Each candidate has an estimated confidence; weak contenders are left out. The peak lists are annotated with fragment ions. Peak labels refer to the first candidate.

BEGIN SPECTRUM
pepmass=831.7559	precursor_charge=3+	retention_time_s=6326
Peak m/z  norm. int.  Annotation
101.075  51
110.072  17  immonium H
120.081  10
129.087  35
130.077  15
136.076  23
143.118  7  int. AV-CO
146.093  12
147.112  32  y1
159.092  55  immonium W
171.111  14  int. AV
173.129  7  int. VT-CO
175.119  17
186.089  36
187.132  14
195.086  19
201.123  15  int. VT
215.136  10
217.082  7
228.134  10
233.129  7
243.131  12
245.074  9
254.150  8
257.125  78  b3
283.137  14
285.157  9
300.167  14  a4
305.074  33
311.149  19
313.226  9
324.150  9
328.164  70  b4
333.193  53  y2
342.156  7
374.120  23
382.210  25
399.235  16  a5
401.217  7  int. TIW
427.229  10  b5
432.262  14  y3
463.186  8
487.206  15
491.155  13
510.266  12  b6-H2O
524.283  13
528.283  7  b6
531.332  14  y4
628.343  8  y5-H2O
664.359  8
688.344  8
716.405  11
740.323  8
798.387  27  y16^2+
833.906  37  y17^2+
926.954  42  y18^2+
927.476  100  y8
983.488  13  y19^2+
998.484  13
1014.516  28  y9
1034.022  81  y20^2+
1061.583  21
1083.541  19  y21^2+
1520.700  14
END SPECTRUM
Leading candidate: AGQAVTIWASGAGATHSPPSDVVWK, 99%
PTMs: none
Calculated mass: 2492.2448 Da
Error: +0.4 ppm
Intensity explained: 58%
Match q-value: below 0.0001
Organism: Gallus gallus
Neutral mass: 2492.246 Da
Order not fixed by the main ion series: A1-Q3, S10-H16, P18-D21

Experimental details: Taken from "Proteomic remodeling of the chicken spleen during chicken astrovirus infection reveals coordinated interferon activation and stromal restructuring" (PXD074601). The sample material stems from Gallus gallus. Conditions of this sample: strain: specific-pathogen-free White Leghorn; material: spleen; time: 4 days post-infection. Digestion: trypsin. The mass spectrometer was Q Exactive.